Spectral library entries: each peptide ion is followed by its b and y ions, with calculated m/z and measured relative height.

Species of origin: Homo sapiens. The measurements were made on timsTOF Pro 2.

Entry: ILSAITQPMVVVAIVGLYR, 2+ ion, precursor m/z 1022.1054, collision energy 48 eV
BEGIN PEAKS
mz 314.207; h 46; ann b(3)
mz 385.245; h 77; ann b(4)
mz 498.329; h 61; ann b(5)
mz 508.288; h 38; ann y(4)
mz 599.376; h 26; ann b(6)
mz 607.356; h 45; ann y(5)
mz 720.440; h 28; ann y(6)
mz 727.435; h 49; ann b(7)
mz 791.477; h 41; ann y(7)
mz 824.488; h 7; ann b(8)
mz 890.546; h 62; ann y(8)
mz 955.528; h 42; ann b(9)
mz 989.614; h 40; ann y(9)
mz 1088.683; h 40; ann y(10)
mz 1252.733; h 49; ann b(12)
mz 1316.776; h 100; ann y(12)
mz 1444.834; h 35; ann y(13)
mz 1535.923; h 31; ann b(15)
mz 1545.882; h 53; ann y(14)
END PEAKS

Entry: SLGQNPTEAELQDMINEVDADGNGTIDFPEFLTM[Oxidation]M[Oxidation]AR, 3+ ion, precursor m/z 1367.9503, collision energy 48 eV
BEGIN PEAKS
mz 393.191; h 42; ann y(3)
mz 500.246; h 27; ann b(5)
mz 540.227; h 100; ann y(4)
mz 637.799; h 77; ann y(10)^2+
mz 641.275; h 29; ann y(5)
mz 754.359; h 59; ann y(6)
mz 827.389; h 68; ann b(8)
mz 898.427; h 49; ann b(9)
mz 901.427; h 58; ann y(7)
mz 916.421; h 71; ann y(16)^2+
mz 973.935; h 85; ann y(17)^2+
mz 1027.469; h 37; ann b(10)
mz 1030.470; h 37; ann y(8)
mz 1066.967; h 94; ann y(19)^2+
mz 1127.522; h 20; ann y(9)
mz 1140.553; h 72; ann b(11)
mz 1238.044; h 94; ann y(22)^2+
mz 1274.591; h 50; ann y(10)
mz 1383.639; h 72; ann b(13)
mz 1481.649; h 72; ann y(26)^2+
END PEAKS

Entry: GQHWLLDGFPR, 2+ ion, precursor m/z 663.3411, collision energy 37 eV
BEGIN PEAKS
mz 323.146; h 94; ann b(3)
mz 591.289; h 22; ann y(5)
mz 622.310; h 69; ann b(5)
mz 704.373; h 41; ann y(6)
mz 735.394; h 47; ann b(6)
mz 817.457; h 100; ann y(7)
mz 1003.536; h 34; ann y(8)
mz 1140.595; h 23; ann y(9)
END PEAKS

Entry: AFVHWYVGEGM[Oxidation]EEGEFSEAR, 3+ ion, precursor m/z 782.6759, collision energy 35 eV
BEGIN PEAKS
mz 246.156; h 11; ann y(2)
mz 318.181; h 3; ann b(3)
mz 369.674; h 11; ann y(6)^2+
mz 375.199; h 11; ann y(3)
mz 398.185; h 13; ann y(7)^2+
mz 402.695; h 3; ann b(6)^2+
mz 455.240; h 12; ann b(4)
mz 462.231; h 39; ann y(4)
mz 462.707; h 6; ann y(8)^2+
mz 480.740; h 8; ann b(8)^2+
mz 527.228; h 12; ann y(9)^2+
mz 545.261; h 6; ann b(9)^2+
mz 573.772; h 12; ann b(10)^2+
mz 600.745; h 21; ann y(10)^2+
mz 609.299; h 77; ann y(5)
mz 629.256; h 13; ann y(11)^2+
mz 641.319; h 19; ann b(5)
mz 647.290; h 18; ann b(11)^2+
mz 693.778; h 10; ann y(12)^2+
mz 711.811; h 10; ann b(12)^2+
mz 722.288; h 15; ann y(13)^2+
mz 738.342; h 16; ann y(6)
mz 771.822; h 13; ann y(14)^2+
mz 776.332; h 21; ann b(13)^2+
mz 795.363; h 100; ann y(7)
mz 804.383; h 41; ann b(6)
mz 804.843; h 8; ann b(14)^2+
mz 853.354; h 10; ann y(15)^2+
mz 869.364; h 5; ann b(15)^2+
mz 903.451; h 39; ann b(7)
mz 924.406; h 39; ann y(8)
mz 942.898; h 3; ann b(16)^2+
mz 946.394; h 5; ann y(16)^2+
mz 960.473; h 10; ann b(8)
mz 986.415; h 4; ann b(17)^2+
mz 1014.923; h 5; ann y(17)^2+
mz 1050.936; h 11; ann b(18)^2+
mz 1053.448; h 30; ann y(9)
mz 1064.458; h 1; ann y(18)^2+
mz 1086.454; h 1; ann b(19)^2+
mz 1089.515; h 27; ann b(9)
mz 1146.537; h 17; ann b(10)
mz 1200.484; h 9; ann y(10)
mz 1257.505; h 3; ann y(11)
mz 1293.572; h 7; ann b(11)
mz 1386.548; h 4; ann y(12)
mz 1422.615; h 9; ann b(12)
mz 1443.569; h 9; ann y(13)
mz 1551.657; h 5; ann b(13)
END PEAKS

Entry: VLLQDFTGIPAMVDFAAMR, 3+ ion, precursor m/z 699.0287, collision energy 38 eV
BEGIN PEAKS
mz 213.160; h 36; ann b(2)
mz 326.244; h 29; ann b(3)
mz 377.197; h 37; ann y(3)
mz 448.234; h 28; ann y(4)
mz 454.302; h 17; ann b(4)
mz 506.241; h 20; ann y(9)^2+
mz 554.768; h 100; ann y(10)^2+
mz 569.329; h 17; ann b(5)
mz 595.302; h 80; ann y(5)
mz 710.329; h 87; ann y(6)
mz 716.398; h 29; ann b(6)
mz 809.397; h 93; ann y(7)
mz 817.445; h 19; ann b(7)
mz 874.467; h 30; ann b(8)
mz 940.438; h 47; ann y(8)
mz 987.551; h 41; ann b(9)
mz 1011.475; h 26; ann y(9)
mz 1108.528; h 25; ann y(10)
mz 1155.641; h 3; ann b(11)
mz 1221.612; h 7; ann y(11)
mz 1278.633; h 14; ann y(12)
mz 1286.681; h 17; ann b(12)
END PEAKS

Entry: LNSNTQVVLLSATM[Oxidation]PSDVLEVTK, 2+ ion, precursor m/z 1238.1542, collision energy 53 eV
BEGIN PEAKS
mz 248.160; h 56; ann y(2)
mz 347.229; h 64; ann y(3)
mz 429.209; h 64; ann b(4)
mz 476.271; h 60; ann y(4)
mz 589.356; h 100; ann y(5)
mz 658.315; h 89; ann b(6)
mz 688.424; h 79; ann y(6)
mz 757.384; h 75; ann b(7)
mz 856.452; h 43; ann b(8)
mz 969.536; h 55; ann b(9)
mz 987.536; h 57; ann y(9)
mz 1082.620; h 48; ann b(10)
mz 1134.571; h 61; ann y(10)
mz 1169.652; h 40; ann b(11)
mz 1235.619; h 52; ann y(11)
mz 1240.690; h 7; ann b(12)
mz 1306.656; h 14; ann y(12)
mz 1341.737; h 28; ann b(13)
mz 1393.688; h 48; ann y(13)
END PEAKS

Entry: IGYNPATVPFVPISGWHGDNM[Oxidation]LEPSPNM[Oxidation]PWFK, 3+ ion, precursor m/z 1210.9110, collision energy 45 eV
BEGIN PEAKS
mz 448.219; h 36; ann b(4)
mz 545.272; h 18; ann b(5)
mz 616.309; h 52; ann b(6)
mz 717.357; h 31; ann b(7)
mz 816.425; h 100; ann b(8)
mz 935.444; h 10; ann y(7)
mz 1004.999; h 34; ann b(19)^2+
mz 1060.546; h 49; ann b(10)
mz 1131.491; h 4; ann y(19)^2+
mz 1159.615; h 12; ann b(11)
mz 1236.559; h 38; ann y(21)^2+
mz 1359.628; h 23; ann y(23)^2+
mz 1408.154; h 51; ann y(24)^2+
mz 1457.688; h 27; ann y(25)^2+
mz 1592.257; h 20; ann y(28)^2+
END PEAKS